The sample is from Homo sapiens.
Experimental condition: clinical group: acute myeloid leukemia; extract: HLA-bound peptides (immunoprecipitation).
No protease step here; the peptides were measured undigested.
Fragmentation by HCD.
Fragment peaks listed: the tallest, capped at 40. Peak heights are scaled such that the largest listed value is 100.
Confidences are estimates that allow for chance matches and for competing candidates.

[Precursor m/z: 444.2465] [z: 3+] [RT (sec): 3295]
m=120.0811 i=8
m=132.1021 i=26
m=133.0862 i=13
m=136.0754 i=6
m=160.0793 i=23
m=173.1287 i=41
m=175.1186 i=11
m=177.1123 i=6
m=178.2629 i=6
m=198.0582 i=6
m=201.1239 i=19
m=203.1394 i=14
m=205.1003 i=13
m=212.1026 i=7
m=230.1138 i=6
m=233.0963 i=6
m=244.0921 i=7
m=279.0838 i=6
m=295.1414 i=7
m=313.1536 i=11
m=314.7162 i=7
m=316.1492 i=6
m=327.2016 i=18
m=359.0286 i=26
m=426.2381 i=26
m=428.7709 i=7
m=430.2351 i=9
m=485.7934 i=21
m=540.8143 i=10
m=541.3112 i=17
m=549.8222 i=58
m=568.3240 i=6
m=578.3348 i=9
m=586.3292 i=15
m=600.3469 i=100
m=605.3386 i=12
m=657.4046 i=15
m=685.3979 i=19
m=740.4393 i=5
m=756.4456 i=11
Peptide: MTQNVERILAR (near certain)
Modified residues: none; Elemental formula: C55H99N19O17S; Mass error: -0.8 ppm; Explained intensity: 40%; Backbone bonds with an ion: 6 of 10; Source protein: Vesicle-associated membrane protein 8 (VAMP8, Q9BV40); Organism: Homo sapiens; Precursor neutral mass: 1329.718 Da
Interpreted peaks:
175.1186,y1 +R
314.7162,y5++
428.7709,y7++ +VE
485.7934,y8++ +N
549.8222,y9++ +Q
600.3469,y10++ +T
233.0963,b2 +MT
740.4393,y6-NH3
540.8143,y9-H2O++
541.3112,y9-NH3++
205.1003,a2